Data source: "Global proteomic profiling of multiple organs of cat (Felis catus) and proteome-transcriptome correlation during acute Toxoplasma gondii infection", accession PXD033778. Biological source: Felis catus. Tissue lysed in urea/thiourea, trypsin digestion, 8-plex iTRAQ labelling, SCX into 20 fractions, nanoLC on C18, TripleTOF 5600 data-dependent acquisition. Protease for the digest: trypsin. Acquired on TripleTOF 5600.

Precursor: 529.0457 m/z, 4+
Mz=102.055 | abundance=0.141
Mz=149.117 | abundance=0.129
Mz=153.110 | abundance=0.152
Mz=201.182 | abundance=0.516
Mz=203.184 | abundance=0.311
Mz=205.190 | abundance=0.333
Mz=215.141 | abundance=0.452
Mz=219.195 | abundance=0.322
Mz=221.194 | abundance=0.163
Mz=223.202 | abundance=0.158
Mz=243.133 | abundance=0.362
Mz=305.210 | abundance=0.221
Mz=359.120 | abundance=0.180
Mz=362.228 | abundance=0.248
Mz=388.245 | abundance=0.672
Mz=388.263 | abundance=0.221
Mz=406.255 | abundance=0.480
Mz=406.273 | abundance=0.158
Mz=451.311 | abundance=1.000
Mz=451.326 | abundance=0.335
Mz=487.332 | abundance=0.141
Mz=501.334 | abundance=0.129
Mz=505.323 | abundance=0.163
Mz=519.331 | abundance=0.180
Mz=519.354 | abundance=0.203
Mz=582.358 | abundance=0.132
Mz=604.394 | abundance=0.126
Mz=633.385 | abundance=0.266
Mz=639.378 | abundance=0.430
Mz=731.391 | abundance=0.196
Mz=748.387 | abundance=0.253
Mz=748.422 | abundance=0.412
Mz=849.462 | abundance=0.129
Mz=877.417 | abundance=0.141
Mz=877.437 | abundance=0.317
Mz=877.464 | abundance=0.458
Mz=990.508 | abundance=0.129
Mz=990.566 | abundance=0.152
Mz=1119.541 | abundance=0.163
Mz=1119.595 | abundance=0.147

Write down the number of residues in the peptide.
Length: 13 residues.

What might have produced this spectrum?
[iTRAQ8plex]-TLNDELEIIEGMK[iTRAQ8plex]
Match confidence: 0.99

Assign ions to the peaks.
y1 451.311 | b1 406.255 | b5 877.464 | y3 639.378 | b4 748.422 | b3 633.385 | whole tag 305.210 | b2 519.354 | b4-NH3 731.391 | internal-NDE 359.120 | b7 1119.595 | E immonium 102.055 | y2 582.358 | b2-H2O 501.334 | a5 849.462

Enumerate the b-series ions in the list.
b1, b2, b3, b4, b5 and b7.

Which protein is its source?
60 kDa heat shock protein, mitochondrial (A0ABI7YC12), residues 196 to 208.

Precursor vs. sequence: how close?
theoretical_mz=529.0472; error=-2.9 ppm.

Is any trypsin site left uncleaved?
Missed sites: 0.